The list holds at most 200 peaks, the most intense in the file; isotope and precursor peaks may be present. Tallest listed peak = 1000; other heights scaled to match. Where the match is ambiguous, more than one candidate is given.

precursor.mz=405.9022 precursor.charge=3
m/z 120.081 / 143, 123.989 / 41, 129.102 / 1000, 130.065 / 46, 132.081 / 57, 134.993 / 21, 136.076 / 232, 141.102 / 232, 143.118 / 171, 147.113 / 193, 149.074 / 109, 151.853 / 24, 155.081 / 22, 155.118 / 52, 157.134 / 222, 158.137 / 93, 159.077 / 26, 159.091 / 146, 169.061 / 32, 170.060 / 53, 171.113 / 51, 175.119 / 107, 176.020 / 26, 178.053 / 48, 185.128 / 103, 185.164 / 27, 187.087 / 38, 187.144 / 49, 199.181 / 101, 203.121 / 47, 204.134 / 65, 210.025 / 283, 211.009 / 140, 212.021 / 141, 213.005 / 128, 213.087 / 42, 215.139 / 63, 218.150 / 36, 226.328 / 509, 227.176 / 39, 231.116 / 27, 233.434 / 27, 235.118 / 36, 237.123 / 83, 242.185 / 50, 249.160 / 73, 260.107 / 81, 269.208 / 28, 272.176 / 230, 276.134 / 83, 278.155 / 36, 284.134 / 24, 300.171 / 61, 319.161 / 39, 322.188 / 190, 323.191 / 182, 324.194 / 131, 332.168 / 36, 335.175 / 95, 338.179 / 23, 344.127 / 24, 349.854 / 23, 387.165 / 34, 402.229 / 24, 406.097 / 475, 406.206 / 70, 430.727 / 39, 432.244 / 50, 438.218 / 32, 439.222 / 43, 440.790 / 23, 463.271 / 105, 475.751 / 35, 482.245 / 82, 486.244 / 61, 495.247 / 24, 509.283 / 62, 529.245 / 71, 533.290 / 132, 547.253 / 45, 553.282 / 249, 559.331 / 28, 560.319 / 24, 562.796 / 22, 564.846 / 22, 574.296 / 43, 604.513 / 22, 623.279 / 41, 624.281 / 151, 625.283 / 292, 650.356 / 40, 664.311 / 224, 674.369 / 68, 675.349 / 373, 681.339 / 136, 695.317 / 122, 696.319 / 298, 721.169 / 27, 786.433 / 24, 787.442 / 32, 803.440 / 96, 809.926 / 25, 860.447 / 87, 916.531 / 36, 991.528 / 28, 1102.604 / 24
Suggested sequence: LWLKPDMGKK, 0.90
Modifications: none
Elemental formula: C57H94N14O13S
Intensity explained: 22%
Species: Rattus norvegicus
Neutral mass: 1214.685 Da
Peak assignments: 129.102 is y1-H2O | 147.113 is y1 | 159.091 is imm(W) | 272.176 is a2 | 300.171 is b2 | 338.179 is y6(2+) | 402.229 is y7(2+) | 463.271 is y4 | 675.349 is y6 | 803.440 is y7 | 916.531 is y8 | 1102.604 is y9
Probably mixed in: MQAFGMK [z=2] - 260.107 is b2 | 278.155 is y2 | 335.175 is y3 | 482.245 is y4 | 553.282 is y5 | 681.339 is y6

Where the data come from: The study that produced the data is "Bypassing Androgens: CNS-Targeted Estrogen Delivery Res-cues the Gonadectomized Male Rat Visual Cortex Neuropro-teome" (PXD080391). Species sampled: Rattus norvegicus. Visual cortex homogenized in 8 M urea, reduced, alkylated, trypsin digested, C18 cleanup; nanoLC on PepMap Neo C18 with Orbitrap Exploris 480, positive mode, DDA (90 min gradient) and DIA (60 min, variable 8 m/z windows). Recorded for this sample: strain: Brown Norway; material: visual cortex. Proteolysis: trypsin. Measurements were performed with Orbitrap Exploris 480 as the instrument.